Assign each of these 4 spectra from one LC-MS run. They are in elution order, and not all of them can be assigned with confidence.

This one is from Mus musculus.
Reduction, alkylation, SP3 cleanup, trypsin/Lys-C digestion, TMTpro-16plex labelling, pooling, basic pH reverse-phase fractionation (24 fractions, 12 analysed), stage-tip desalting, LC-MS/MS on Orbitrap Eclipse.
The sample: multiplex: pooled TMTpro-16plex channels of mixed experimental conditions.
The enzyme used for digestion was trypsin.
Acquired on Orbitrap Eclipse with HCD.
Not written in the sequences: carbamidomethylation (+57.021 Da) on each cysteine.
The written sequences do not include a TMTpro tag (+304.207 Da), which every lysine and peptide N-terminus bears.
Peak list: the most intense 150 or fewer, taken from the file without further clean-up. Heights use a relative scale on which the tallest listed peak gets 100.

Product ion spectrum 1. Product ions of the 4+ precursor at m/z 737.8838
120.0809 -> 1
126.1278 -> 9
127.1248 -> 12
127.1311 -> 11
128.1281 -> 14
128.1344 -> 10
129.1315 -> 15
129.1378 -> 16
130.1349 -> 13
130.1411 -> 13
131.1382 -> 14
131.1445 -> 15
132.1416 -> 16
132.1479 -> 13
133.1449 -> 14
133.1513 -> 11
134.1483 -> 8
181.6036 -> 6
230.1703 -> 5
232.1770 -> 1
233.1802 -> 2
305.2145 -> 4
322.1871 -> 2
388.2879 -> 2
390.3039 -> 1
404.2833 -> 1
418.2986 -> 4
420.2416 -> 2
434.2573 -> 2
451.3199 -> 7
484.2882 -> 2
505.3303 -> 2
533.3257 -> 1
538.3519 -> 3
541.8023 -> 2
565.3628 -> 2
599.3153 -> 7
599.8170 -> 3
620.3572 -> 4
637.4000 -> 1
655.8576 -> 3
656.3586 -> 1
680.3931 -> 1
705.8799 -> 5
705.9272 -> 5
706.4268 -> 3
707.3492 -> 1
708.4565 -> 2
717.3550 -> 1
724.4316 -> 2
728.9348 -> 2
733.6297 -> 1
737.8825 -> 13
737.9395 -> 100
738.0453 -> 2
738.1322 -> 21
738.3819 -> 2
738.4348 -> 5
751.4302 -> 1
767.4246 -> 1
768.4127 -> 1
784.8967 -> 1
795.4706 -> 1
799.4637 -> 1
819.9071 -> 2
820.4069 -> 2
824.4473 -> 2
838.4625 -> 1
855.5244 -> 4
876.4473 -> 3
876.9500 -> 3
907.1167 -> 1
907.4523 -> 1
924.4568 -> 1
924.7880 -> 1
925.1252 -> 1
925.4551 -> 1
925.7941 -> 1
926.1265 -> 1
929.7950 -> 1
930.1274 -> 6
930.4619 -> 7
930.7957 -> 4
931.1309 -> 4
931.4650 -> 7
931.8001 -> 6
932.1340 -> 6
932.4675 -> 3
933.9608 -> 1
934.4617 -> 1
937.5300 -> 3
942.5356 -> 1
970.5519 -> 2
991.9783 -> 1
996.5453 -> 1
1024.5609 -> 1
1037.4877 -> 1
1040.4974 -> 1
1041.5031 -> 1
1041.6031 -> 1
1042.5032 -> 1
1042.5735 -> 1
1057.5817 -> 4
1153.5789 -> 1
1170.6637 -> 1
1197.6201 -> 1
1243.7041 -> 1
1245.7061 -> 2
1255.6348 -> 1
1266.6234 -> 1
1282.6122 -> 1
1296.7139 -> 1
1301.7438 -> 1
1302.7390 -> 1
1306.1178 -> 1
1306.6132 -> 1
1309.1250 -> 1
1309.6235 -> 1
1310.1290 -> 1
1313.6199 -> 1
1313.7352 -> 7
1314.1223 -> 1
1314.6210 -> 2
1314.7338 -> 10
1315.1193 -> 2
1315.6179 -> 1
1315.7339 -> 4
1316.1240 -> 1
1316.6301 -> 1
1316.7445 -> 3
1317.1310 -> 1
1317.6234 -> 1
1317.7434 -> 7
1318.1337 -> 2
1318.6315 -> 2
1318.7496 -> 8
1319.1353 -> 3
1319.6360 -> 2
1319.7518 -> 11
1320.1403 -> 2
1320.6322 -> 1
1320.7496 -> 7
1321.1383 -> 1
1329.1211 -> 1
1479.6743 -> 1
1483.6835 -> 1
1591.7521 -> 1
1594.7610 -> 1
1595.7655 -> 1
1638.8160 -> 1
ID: DKDDDLPQFTSAGESFNK + a sodium ion in place of a proton (+21.982 Da) (site open), 90%
Ions assigned:
m/z 120.08: imm. F
m/z 126.13: reporter
m/z 127.12: reporter
m/z 127.13: reporter
m/z 128.13: reporter
m/z 128.13: reporter
m/z 129.13: reporter
m/z 129.14: reporter
m/z 130.13: reporter
m/z 130.14: reporter
m/z 131.14: reporter
m/z 131.14: reporter
m/z 132.14: reporter
m/z 132.15: reporter
m/z 133.14: reporter
m/z 133.15: reporter
m/z 134.15: reporter
m/z 305.21: cleaved tag
m/z 420.24: b1
m/z 451.32: y1
m/z 484.29: b3 2+
m/z 541.80: b4 2+
m/z 565.36: y2
m/z 599.32: b5 2+
m/z 599.82: b5 2+ 13C
m/z 655.86: b6 2+
m/z 656.36: b6 2+ 13C
m/z 707.35: y10 2+
m/z 733.63: p-NH3 4+
m/z 737.88: p 4+
m/z 738.13: p 4+ 13C
m/z 738.38: p 4+ 13C2
m/z 768.41: b8 2+
m/z 799.46: y4
m/z 819.91: y12 2+
m/z 820.41: y12 2+ 13C
m/z 876.45: y13 2+
m/z 876.95: y13 2+ 13C
m/z 933.96: y14 2+
m/z 934.46: y14 2+ 13C
m/z 1197.62: b5
m/z 1266.62: y9
m/z 1638.82: y12

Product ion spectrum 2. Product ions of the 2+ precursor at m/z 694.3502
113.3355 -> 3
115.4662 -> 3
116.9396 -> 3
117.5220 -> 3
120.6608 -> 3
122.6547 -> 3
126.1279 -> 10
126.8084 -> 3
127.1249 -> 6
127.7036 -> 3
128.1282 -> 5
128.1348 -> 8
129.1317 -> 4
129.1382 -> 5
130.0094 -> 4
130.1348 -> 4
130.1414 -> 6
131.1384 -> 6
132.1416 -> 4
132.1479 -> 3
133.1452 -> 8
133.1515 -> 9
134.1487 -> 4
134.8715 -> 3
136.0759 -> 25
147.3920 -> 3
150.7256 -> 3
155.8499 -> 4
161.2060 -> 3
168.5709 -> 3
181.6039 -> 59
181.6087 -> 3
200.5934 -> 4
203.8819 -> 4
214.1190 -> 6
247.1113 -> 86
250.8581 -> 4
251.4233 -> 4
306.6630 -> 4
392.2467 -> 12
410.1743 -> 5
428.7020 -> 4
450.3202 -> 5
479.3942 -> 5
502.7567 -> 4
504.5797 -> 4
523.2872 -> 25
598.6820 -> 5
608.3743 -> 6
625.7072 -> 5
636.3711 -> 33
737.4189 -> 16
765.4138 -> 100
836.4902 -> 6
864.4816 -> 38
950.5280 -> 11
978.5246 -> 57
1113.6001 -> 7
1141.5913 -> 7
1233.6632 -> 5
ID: SMLEVNYPM, 99%
Ions assigned:
m/z 126.13: reporter
m/z 127.12: reporter
m/z 128.13: reporter
m/z 128.13: reporter
m/z 129.13: reporter
m/z 129.14: reporter
m/z 130.13: reporter
m/z 130.14: reporter
m/z 131.14: reporter
m/z 132.14: reporter
m/z 132.15: reporter
m/z 133.15: reporter
m/z 133.15: reporter
m/z 134.15: reporter
m/z 136.08: imm. Y
m/z 214.12: internal VN
m/z 247.11: y2
m/z 392.25: b1
m/z 410.17: y3
m/z 523.29: b2
m/z 608.37: a3
m/z 636.37: b3
m/z 737.42: a4
m/z 765.41: b4
m/z 836.49: a5
m/z 864.48: b5
m/z 950.53: a6
m/z 978.52: b6
m/z 1113.60: a7
m/z 1141.59: b7

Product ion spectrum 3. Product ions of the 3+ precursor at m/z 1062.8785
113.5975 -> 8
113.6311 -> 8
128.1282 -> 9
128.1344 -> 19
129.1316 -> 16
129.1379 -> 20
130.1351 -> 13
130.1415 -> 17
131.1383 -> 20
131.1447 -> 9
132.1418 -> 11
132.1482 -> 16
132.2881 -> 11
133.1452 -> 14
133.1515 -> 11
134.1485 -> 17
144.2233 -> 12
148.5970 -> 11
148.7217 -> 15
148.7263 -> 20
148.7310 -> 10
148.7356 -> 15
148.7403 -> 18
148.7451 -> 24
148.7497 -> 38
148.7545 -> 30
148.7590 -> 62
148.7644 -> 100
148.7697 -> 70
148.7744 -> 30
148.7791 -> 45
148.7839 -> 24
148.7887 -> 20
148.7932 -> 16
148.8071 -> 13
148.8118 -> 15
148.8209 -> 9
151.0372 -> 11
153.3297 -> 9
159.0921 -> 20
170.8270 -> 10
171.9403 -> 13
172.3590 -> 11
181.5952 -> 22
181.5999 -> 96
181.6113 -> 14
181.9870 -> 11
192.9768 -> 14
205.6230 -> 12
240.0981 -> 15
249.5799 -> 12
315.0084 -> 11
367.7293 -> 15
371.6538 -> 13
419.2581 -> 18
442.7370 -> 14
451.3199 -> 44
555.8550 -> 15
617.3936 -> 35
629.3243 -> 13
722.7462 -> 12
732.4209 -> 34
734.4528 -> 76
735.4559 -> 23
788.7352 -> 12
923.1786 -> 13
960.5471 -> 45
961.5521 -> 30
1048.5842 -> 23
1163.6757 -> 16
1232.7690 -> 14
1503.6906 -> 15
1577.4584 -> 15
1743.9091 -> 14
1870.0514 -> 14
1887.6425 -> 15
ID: NVVDTWNASEQESVFQSPEPWK via the M+1 peak, 70%
Ions assigned:
m/z 128.13: reporter
m/z 128.13: reporter
m/z 129.13: reporter
m/z 129.14: reporter
m/z 130.14: reporter
m/z 130.14: reporter
m/z 131.14: reporter
m/z 131.14: reporter
m/z 132.14: reporter
m/z 132.15: reporter
m/z 133.15: reporter
m/z 133.15: reporter
m/z 134.15: reporter
m/z 159.09: imm. W
m/z 367.73: y3 2+
m/z 419.26: b1
m/z 451.32: y1
m/z 617.39: b3
m/z 732.42: b4
m/z 734.45: y3
m/z 735.46: y3 13C
m/z 960.55: y5
m/z 961.55: y5 13C

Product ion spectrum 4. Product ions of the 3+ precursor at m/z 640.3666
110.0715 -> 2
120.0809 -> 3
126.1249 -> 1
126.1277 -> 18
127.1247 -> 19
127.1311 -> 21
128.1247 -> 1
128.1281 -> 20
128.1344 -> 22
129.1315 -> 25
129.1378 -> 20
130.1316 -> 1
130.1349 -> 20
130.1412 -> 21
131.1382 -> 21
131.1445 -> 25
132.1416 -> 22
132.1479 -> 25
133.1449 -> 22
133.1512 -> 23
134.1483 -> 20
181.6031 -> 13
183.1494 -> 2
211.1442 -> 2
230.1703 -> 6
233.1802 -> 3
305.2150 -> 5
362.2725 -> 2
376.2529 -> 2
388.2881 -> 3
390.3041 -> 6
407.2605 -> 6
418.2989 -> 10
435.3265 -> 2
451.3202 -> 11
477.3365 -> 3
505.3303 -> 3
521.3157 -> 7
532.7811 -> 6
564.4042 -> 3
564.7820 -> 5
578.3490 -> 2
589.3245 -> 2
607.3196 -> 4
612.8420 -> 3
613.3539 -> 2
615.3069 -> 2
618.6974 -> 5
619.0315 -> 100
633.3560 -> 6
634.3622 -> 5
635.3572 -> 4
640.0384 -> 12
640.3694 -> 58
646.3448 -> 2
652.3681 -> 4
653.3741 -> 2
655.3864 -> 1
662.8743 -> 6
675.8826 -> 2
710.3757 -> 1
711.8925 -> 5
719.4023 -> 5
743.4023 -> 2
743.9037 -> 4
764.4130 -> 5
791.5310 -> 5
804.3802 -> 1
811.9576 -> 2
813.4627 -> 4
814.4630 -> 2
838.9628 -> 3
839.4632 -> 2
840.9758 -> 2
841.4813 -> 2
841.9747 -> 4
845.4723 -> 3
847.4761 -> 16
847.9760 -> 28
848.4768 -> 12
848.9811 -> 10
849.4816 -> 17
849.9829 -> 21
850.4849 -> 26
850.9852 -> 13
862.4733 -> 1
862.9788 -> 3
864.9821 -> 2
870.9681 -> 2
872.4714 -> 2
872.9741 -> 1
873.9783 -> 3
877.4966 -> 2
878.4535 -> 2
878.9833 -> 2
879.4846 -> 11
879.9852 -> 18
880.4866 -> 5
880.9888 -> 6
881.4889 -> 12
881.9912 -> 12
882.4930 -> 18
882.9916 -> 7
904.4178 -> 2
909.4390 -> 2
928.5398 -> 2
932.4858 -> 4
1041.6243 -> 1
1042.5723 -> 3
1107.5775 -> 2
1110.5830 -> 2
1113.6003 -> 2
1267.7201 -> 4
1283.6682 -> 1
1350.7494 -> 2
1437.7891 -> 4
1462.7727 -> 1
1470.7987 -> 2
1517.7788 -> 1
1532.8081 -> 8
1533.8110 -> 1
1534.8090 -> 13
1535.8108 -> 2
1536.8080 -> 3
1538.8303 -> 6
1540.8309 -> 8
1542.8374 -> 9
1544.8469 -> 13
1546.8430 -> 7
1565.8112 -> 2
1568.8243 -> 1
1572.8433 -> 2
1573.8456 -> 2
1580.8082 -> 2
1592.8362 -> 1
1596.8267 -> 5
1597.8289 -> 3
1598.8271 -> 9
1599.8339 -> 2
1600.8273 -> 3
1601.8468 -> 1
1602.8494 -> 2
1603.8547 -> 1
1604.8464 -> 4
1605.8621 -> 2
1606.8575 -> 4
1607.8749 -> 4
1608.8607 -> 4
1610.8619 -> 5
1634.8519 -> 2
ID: ISM(+15.99)PEIDLNLK and a sodium ion in place of a proton (+21.982 Da), position not fixed by the fragments, 40%
Ions assigned:
m/z 126.12: reporter
m/z 126.13: reporter
m/z 127.12: reporter
m/z 127.13: reporter
m/z 128.12: reporter
m/z 128.13: reporter
m/z 128.13: reporter
m/z 129.13: reporter
m/z 129.14: reporter
m/z 130.13: reporter
m/z 130.13: reporter
m/z 130.14: reporter
m/z 131.14: reporter
m/z 131.14: reporter
m/z 132.14: reporter
m/z 132.15: reporter
m/z 133.14: reporter
m/z 133.15: reporter
m/z 134.15: reporter
m/z 305.22: cleaved tag
m/z 390.30: a1
m/z 418.30: b1
m/z 451.32: y1
m/z 477.34: a2
m/z 505.33: b2
m/z 521.32: y6 2+
m/z 564.40: y2
m/z 619.03: p-CH4SO 3+
m/z 652.37: b3
m/z 653.37: b3 13C
m/z 791.53: y4
m/z 814.46: b5-CH4SO
m/z 878.45: b5
m/z 928.54: y5
m/z 1041.62: y6
m/z 1267.72: y8
m/z 1350.75: y9-CH4SO
m/z 1437.79: y10-CH4SO